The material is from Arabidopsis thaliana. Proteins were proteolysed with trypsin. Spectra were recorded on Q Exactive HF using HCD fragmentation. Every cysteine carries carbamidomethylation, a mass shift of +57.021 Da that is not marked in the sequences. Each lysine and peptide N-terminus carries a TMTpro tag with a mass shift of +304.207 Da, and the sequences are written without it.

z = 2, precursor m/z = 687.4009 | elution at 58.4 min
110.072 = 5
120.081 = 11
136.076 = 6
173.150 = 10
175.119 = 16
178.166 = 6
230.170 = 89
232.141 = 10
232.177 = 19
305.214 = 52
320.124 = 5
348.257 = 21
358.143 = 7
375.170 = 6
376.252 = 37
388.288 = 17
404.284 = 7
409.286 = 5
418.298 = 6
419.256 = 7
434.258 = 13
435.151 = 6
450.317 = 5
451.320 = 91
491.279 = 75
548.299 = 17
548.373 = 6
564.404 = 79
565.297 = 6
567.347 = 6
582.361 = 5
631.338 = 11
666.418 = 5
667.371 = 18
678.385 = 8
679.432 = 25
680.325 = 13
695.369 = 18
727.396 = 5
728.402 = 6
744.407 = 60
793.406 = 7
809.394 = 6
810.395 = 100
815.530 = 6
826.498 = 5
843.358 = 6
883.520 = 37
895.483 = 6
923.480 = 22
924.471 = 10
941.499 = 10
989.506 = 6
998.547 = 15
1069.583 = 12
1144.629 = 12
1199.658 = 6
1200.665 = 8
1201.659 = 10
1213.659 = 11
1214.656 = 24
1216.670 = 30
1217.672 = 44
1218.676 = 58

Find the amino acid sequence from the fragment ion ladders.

The precursor sits at m/z 687.4009 with charge 2+, so the neutral mass is 1372.787 Da.

y series read C-terminus first; origin at water plus a proton (19.018):
y1 451.320: +432.302 = K(+304.21)
y2 564.404: +113.084 = L/I
y3 679.432: +115.028 = D
y4 826.498: +147.066 = F
y5 883.520: +57.022 = G
y6 998.547: +115.027 = D
Last y ion to whole peptide (MH+): 375.25 = A with the terminal +304.21

b ladder as read from the N-terminus, with a proton (1.007) as the base:
b1 376.252: +375.245 = A with the terminal +304.21
b2 491.279: +115.027 = D
b3 548.299: +57.020 = G
b4 695.369: +147.070 = F
b5 810.395: +115.026 = D
b6 923.480: +113.085 = L/I
Gap from the last b ion to MH+ - H2O: 432.30 = K(+304.21)

Match = ADGFDLK, mass (calc.) = 1372.785 Da. Telling L from I takes more than these masses.

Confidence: almost certain, 99%
Peaks accounted for:
y1: 451.320
y2: 564.404
y3: 679.432
y4: 826.498
y5: 883.520
y6: 998.547
b1: 376.252
b2: 491.279
b3: 548.299
b4: 695.369
b5: 810.395
b6: 923.480
a1: 348.257
a4: 667.371
a6: 895.483
int. DGF: 320.124
int. DGFD: 435.151
immonium F: 120.081
cleaved tag: 305.214